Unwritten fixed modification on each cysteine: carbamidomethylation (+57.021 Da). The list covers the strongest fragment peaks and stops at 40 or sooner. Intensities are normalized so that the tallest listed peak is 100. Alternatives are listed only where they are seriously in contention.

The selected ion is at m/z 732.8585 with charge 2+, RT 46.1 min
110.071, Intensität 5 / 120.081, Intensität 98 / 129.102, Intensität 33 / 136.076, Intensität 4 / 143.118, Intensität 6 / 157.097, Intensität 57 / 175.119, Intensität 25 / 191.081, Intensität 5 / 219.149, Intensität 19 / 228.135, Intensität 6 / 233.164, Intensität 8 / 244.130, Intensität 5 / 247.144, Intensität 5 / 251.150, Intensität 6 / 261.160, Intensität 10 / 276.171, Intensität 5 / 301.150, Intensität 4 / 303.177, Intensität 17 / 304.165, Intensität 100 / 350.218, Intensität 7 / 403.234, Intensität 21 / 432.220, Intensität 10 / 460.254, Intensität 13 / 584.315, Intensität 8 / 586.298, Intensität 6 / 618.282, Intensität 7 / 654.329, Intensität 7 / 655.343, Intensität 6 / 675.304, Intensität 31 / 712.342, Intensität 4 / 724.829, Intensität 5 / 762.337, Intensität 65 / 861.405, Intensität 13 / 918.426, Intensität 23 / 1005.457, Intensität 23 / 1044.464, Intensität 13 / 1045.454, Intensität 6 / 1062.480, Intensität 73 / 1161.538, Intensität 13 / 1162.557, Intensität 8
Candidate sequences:
* (carb)-LFVGSGVSGGEEGAR, 99%
Modifications: carbamylation on the N-terminus; Chemical formula: C61H97N19O23; Matched intensity: 88%; Bonds covered: 12 of 14; Protein: 6-phosphogluconate dehydrogenase, decarboxylating (PGD, P52209); Residues: 122-136; Measured neutral mass: 1463.702 Da; Order not fixed by the main ion series: G10-E11, G13-A14
Assigned peaks:
120.081: immonium F
129.102: a1
157.097: b1
175.119: y1
219.149: int(FV-CO)
244.130: int(VGS)
247.144: int(FV)
276.171: a2
301.150: int(VGSG)
303.177: y3
304.165: b2
403.234: b3
432.220: y4
460.254: b4
586.298: b6-H2O
618.282: y6
675.304: y7
762.337: y8
861.405: y9
918.426: y10
1005.457: y11
1044.464: y12-H2O
1045.454: y12-NH3
1062.480: y12
1161.538: y13

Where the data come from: The sample was taken from Homo sapiens. Conditions of this sample: material: lung tissue; clinical group: lung squamous cell carcinoma tumor; method: label-free LC-MS/MS, Q Exactive, basic reversed-phase fractionation; fraction: bRPLC fraction 12. For these spectra the fragmentation method was HCD.